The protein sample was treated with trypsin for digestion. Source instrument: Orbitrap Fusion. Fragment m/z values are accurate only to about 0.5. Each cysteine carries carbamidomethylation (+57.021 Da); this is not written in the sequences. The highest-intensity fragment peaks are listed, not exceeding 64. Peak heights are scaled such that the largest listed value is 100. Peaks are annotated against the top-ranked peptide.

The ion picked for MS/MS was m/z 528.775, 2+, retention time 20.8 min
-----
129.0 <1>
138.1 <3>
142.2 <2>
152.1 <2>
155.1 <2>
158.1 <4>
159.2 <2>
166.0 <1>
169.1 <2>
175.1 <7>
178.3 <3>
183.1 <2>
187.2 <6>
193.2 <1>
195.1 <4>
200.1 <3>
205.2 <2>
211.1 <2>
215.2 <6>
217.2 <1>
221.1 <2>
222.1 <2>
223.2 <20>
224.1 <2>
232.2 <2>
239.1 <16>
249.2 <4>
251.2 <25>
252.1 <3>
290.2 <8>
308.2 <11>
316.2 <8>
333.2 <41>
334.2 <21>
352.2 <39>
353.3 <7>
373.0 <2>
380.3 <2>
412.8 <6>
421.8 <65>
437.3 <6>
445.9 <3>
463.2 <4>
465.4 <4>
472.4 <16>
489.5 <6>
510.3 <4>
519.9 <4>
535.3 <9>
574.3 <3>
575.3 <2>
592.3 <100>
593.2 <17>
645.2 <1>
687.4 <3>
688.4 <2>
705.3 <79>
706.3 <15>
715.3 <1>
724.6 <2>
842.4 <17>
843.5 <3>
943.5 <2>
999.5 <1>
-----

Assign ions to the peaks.
  175.1 y_1 +R
  333.2 y_3 +TG
  535.3 y_5 +SD
  592.3 y_6 +G
  705.3 y_7 +L
  842.4 y_8 +H
  421.8 y_8(2+)
  472.4 y_9(2+) +T
  352.2 b_3 +LTH
  465.4 b_4 +L
  158.1 y_1-NH3
  316.2 y_3-NH3
  574.3 y_6-H2O
  687.4 y_7-H2O
  187.2 a_2
  437.3 a_4
  519.9 parent-H2O(2+)
  593.2 y_6+i
  843.5 y_8+i

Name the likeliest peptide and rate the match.
LTHLGSDTGR
Reliability: 99%
Could also be: n/a

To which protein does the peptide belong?
Aspartyl/glutamyl-tRNA(Asn/Gln) amidotransferase subunit B (gatB, A0QUX1), residues 147 to 156.

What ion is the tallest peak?
The peak at m/z 592.3 is y_6: the last 6 residues (GSDTGR), charge 1+.